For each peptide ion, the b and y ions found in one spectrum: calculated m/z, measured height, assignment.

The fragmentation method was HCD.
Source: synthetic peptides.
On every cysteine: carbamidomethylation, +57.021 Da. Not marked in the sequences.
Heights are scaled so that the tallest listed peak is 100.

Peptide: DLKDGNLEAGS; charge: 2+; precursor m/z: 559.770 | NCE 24
106.050[32] = y1
163.071[78] = y2
229.118[30] = b2
234.108[49] = y3
357.213[7] = b3
363.151[20] = y4
378.698[12] = b7++
443.219[87] = b8++
445.714[2] = y9++
472.240[10] = b4
476.235[9] = y5
478.738[46] = b9++
502.256[3] = y10++
507.249[28] = b10++
643.305[24] = b6
647.299[2] = y7
756.389[44] = b7
762.326[7] = y8
885.431[100] = b8
890.421[44] = y9
956.468[63] = b9
1013.490[11] = b10

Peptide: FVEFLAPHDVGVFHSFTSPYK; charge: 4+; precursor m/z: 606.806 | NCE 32
147.113[42] = y1
247.144[57] = b2
310.176[7] = y2
376.187[23] = b3
407.229[18] = y3
483.738[18] = y8++
494.261[13] = y4
540.932[29] = y14+++
557.272[14] = y9++
573.283[69] = y15+++
595.309[14] = y5
596.962[27] = y16+++
634.656[9] = y17+++
635.317[12] = y11++
683.679[13] = y18+++
684.851[13] = y12++
726.693[13] = y19+++
742.377[29] = y6
810.894[48] = y14++
829.409[43] = y7
859.420[100] = y15++
894.939[28] = y16++
951.481[13] = y17++
966.468[19] = y8
1113.536[11] = y9
1212.605[7] = y10
1269.626[12] = y11
1368.695[10] = y12
1483.722[7] = y13

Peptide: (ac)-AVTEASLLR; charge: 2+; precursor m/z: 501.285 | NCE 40
175.119[83] = y1
213.123[32] = b2
288.203[13] = y2
314.171[10] = b3
401.287[12] = y3
488.319[37] = y4
559.356[100] = y5
688.399[55] = y6
789.446[69] = y7
888.515[3] = y8

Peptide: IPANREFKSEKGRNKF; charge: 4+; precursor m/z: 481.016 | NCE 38
166.086[17] = y1
211.144[2] = b2
294.181[3] = y2
311.177[1] = y5++
375.224[14] = y6++
408.224[4] = y3
414.231[2] = y10+++
439.746[4] = y7++
453.246[17] = b12+++
457.246[5] = y11+++
483.262[23] = y8++
522.285[5] = b9++
543.294[4] = b14+++
547.309[17] = y9++
564.325[2] = y4
570.973[54] = y14+++
603.324[100] = y15+++
620.844[4] = y10++
621.347[44] = y5
685.365[1] = y11++
749.442[25] = y6
820.437[6] = y13++
855.955[17] = y14++
878.484[12] = y7
965.516[22] = y8
1093.611[2] = y9

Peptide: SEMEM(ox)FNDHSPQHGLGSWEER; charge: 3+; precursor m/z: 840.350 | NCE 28
175.119[20] = y1
217.082[80] = b2
304.162[50] = y2
348.122[20] = b3
477.165[20] = b4
535.754[50] = y9++
648.310[70] = y11++
691.826[50] = y12++
760.355[70] = y13++
763.337[50] = y6
793.804[30] = b13++
817.869[30] = y14++
822.314[40] = b14++
874.890[60] = y15++
876.421[30] = y7
878.856[20] = b15++
933.442[100] = y8
948.425[90] = y16++
1021.942[60] = y17++
1070.501[30] = y9
1086.464[40] = y18++
1108.444[30] = b19++
1151.984[30] = y19++
1295.613[20] = y11

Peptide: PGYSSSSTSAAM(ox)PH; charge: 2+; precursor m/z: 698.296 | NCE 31
155.081[33] = b2
156.077[22] = y1
253.130[100] = y2
318.145[31] = b3
400.165[9] = y3
405.177[12] = b4
471.202[10] = y4
492.209[7] = b5
542.239[10] = y5
579.241[5] = b6
621.259[2] = y12++
629.271[16] = y6
730.319[16] = y7
767.321[3] = b8
817.351[17] = y8
854.353[3] = b9
904.383[21] = y9
925.390[5] = b10
991.415[24] = y10
996.427[12] = b11
1078.447[24] = y11
1143.462[10] = b12
1241.510[7] = y12
1298.532[5] = y13